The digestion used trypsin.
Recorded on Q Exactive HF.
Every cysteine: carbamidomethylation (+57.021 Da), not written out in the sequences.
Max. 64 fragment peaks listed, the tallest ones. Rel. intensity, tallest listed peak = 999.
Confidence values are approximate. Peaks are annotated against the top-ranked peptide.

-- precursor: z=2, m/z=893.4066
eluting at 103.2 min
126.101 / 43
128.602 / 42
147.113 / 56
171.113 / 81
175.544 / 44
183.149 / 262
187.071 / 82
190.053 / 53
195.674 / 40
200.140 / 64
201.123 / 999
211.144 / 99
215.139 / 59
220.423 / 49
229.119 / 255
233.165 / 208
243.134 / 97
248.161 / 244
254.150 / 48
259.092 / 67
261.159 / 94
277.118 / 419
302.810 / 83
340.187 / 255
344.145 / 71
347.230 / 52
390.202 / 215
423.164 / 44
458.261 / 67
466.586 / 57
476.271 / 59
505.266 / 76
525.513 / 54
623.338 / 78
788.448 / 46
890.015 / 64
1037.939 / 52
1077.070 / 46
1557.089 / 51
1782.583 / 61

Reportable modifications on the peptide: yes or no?
Modifications to report: none.

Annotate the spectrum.
147.113	y1+
201.123	a2+
229.119	b2+
248.161	y2+
344.145	b3+
347.230	y3+
390.202	internal ELF
458.261	y4-H2O+
476.271	y4+
623.338	y5+

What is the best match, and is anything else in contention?
DLDDFGEEELFEVTK, 99%

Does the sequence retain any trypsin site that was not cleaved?
No.

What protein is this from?
Exosome complex component RRP43 (RRP43, P25359), residues 105 to 119.

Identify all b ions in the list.
b2 and b3.